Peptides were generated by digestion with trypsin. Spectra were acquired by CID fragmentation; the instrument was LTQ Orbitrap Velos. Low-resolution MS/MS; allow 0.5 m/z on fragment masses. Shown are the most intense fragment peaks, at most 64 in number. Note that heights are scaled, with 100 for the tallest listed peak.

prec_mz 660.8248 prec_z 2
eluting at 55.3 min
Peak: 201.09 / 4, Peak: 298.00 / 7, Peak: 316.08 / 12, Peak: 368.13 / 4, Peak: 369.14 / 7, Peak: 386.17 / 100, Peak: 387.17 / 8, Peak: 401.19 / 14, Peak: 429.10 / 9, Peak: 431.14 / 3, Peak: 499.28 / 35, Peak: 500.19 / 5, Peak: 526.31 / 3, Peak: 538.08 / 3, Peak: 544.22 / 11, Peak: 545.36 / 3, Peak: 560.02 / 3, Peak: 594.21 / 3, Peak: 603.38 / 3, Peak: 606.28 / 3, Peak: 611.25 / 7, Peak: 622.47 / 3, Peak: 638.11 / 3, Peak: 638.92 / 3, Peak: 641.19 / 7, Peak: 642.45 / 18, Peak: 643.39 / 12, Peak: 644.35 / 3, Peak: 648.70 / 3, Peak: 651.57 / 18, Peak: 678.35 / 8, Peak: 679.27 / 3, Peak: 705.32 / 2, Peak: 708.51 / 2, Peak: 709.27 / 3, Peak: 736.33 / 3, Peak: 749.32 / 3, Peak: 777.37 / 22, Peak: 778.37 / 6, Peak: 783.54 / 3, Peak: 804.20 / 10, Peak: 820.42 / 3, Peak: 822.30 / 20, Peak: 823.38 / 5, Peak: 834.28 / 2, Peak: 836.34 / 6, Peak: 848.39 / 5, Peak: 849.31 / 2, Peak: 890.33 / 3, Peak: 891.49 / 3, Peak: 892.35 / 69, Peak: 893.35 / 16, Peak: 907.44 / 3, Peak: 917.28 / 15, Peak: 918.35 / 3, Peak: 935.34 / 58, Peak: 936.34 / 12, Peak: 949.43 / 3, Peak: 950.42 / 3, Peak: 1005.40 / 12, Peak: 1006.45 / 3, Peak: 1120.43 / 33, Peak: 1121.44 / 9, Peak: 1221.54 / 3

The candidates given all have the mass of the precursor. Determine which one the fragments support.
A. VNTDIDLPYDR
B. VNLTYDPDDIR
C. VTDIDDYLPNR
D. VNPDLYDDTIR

Option C: VTDIDDYLPNR.

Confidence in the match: firm
What each peak is:
201.09  b2
298.00  b3-H2O
316.08  b3
368.13  y3-H2O
369.14  y3-NH3
386.17  y3
387.17  y3+i
401.19  a4
429.10  b4
499.28  y4
500.19  y4+i
526.31  b5-H2O
544.22  b5
545.36  b5+i
611.25  y10^2
641.19  b6-H2O
651.57  p-H2O^2
777.37  y6
778.37  y6+i
804.20  b7-H2O
822.30  b7
823.38  b7+i
892.35  y7
893.35  y7+i
917.28  b8-H2O
918.35  b8-H2O+i
935.34  b8
936.34  b8+i
1005.40  y8
1006.45  y8+i
1120.43  y9
1121.44  y9+i
1221.54  y10